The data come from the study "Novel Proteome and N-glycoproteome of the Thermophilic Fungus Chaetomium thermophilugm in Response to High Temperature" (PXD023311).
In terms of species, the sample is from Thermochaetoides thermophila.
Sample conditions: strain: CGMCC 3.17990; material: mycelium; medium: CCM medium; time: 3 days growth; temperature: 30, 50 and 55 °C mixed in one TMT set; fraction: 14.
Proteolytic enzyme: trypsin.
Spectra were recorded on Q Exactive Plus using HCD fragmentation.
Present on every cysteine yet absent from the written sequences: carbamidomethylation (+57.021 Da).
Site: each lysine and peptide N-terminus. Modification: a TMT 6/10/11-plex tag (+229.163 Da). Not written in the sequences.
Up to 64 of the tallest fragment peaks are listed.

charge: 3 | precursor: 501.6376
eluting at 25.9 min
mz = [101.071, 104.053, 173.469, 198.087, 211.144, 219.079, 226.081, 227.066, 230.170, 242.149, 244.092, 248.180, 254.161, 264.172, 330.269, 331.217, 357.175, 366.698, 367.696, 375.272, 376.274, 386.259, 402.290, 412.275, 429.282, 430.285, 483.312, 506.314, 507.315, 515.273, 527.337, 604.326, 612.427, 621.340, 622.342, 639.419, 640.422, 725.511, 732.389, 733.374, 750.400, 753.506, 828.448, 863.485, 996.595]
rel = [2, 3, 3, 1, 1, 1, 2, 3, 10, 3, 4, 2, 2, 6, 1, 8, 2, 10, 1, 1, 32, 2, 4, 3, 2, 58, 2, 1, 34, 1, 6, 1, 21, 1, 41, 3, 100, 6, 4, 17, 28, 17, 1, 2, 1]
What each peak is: 376.274 y1+ +K, 507.315 y2+ +M, 254.161 y2++, 622.342 y3+ +D, 750.400 y4+ +Q, 863.485 y5+ +I, 331.217 b1+ +T, 430.285 b2+ +V, 527.337 b3+ +P, 640.422 b4+ +L, 753.506 b5+ +I, 996.595 b7+ +QD, 604.326 y3-H2O+, 732.389 y4-H2O+, 733.374 y4-NH3+, 366.698 y4-H2O++, 412.275 b2-H2O+, 402.290 a2+, 612.427 a4+, 725.511 a5+, 211.144 internal PL, 242.149 internal IQ, 244.092 internal QD, 357.175 internal IQD, 101.071 immonium Q, 104.053 immonium M, 230.170 cleaved tag
Likeliest peptide: TVPLIQDMK
Match confidence: firm, 99%
Modifications: only the fixed ones | Elemental formula: C62[13C]8H121N13[15N]2O18S | Calculated mass: 1501.8944 Da | Intensity explained: 92% | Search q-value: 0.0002 | Organism: Chaetomium thermophilum | Observed mass: 1501.891 Da | Order not fixed by the main ion series: none